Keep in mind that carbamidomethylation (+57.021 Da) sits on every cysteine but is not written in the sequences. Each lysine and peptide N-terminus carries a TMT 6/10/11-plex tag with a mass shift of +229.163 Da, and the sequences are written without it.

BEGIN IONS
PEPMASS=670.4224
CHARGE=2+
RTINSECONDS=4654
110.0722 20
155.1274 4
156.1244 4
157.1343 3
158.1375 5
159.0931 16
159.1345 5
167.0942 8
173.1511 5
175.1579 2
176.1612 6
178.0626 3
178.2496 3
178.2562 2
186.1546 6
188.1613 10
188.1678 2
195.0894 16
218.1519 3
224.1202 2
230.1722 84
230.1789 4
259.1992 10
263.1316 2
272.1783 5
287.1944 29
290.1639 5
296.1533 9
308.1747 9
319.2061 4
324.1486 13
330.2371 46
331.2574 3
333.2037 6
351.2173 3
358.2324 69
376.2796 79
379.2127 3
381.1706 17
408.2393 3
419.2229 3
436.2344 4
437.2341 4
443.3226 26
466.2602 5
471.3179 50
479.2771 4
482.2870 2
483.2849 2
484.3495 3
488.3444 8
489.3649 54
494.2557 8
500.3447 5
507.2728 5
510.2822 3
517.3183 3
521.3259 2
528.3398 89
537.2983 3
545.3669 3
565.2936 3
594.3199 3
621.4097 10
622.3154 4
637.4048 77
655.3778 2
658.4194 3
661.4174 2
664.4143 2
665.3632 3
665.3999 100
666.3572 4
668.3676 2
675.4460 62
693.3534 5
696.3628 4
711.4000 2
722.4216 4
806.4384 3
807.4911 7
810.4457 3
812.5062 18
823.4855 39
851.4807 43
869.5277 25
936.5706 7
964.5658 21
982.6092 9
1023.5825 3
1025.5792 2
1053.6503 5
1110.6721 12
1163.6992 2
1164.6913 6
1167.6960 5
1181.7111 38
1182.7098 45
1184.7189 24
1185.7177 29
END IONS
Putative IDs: {"GALGHWIK": "60%", "GALGHWLK": "40%"}
The I/L forms fit the peaks equally well.
Neutral mass: 1338.830 Da
Peak identities, taking the likeliest candidate:
immonium H 110.0722
immonium W 159.0931
int(GH-CO) 167.0942
int(GH) 195.0894
tag ion 230.1722
a1 259.1992
b1 287.1944
int(HW-CO) 296.1533
int(LGH) 308.1747
int(HW) 324.1486
a2 330.2371
b5++ 333.2037
b2 358.2324
y1 376.2796
int(ALGH) 379.2127
int(GHW) 381.1706
int(HWI) 437.2341
a3 443.3226
b3 471.3179
y2 489.3649
int(LGHW) 494.2557
a4 500.3447
b4 528.3398
a5 637.4048
y3-NH3 658.4194
prec-H2O++ 661.4174
b5 665.3999
y3 675.4460
y4 812.5062
a6 823.4855
b6 851.4807
y5 869.5277
a7 936.5706
b7 964.5658
y6 982.6092
y7 1053.6503

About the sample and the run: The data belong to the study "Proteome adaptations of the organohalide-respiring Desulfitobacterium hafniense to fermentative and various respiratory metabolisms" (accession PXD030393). Species sampled: Desulfitobacterium hafniense DCB-2. Experimental condition: strain: DCB-2; material: cells; extract: OFF-Gel peptide fraction; fraction: 12. Digestion was done with trypsin. MS/MS on Orbitrap Fusion Lumos, fragmentation by HCD.